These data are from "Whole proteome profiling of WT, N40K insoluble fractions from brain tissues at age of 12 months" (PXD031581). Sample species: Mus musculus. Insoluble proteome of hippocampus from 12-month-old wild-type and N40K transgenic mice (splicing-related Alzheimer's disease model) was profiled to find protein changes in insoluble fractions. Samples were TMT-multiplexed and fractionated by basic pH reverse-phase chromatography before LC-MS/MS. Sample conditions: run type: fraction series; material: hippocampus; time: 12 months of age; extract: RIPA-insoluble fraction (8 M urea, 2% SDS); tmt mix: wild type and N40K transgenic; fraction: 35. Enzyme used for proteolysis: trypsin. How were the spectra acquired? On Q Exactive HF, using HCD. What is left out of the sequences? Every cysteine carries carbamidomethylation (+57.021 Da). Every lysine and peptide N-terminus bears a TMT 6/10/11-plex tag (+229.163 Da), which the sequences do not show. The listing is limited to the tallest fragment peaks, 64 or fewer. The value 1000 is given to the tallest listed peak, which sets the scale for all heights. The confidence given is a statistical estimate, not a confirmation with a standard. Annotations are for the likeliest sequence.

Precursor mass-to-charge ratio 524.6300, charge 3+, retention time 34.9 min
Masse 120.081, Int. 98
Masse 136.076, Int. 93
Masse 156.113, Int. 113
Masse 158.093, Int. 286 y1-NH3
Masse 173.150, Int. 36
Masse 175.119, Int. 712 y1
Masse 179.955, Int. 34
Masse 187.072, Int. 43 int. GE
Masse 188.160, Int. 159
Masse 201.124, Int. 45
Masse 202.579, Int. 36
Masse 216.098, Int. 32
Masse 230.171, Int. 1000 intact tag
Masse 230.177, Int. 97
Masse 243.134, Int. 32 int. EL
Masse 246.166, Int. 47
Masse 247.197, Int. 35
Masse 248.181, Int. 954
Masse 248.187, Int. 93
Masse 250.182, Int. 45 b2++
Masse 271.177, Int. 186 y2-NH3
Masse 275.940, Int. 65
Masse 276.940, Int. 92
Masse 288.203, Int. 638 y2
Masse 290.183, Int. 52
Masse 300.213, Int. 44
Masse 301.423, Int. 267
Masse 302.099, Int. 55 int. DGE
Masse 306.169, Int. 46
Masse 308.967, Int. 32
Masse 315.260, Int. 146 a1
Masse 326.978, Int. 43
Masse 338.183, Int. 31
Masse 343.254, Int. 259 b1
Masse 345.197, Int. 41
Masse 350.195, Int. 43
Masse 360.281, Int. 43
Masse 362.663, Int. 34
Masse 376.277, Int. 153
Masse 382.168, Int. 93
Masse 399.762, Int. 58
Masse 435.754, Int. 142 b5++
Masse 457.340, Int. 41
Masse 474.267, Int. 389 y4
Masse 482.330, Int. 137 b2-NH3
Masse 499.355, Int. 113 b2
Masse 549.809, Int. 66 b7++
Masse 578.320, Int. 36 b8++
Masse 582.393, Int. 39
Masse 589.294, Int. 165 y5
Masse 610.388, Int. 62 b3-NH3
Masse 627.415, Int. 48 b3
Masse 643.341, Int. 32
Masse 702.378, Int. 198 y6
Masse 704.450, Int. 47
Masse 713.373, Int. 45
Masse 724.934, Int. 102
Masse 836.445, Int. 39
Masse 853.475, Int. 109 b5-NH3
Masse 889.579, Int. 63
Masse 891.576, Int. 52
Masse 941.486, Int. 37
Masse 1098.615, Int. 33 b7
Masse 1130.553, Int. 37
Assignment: LRQQDLDGELR (prob. 99%)
Molecular formula: C63[13C]4H115N20[15N]O22
Error: +3.3 ppm
Matched intensity: 58%
Bond coverage: 9 of 10
Observed mass: 1570.868 Da
Residues the ladder does not order: Q4-D5